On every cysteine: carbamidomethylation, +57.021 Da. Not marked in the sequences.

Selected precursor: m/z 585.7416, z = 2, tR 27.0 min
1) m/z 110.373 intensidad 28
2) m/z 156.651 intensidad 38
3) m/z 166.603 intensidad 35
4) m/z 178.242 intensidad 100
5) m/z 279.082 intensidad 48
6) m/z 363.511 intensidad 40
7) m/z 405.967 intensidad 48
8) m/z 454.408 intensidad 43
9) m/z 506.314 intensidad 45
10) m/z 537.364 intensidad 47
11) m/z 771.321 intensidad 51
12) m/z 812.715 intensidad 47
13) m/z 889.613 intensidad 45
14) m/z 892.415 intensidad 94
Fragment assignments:
- b2, 279.082
- y8, 892.415
Peptide: MM[Oxidation]AETEEASR (long shot, 30%); M[Oxidation]MAETEEASR (long shot, 25%)
Neutral mass: 1169.469 Da

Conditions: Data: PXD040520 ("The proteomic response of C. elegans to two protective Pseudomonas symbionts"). The sample under study is from Caenorhabditis elegans. The protein sample was treated with trypsin for digestion. Spectra were recorded on Orbitrap Fusion Lumos using HCD fragmentation.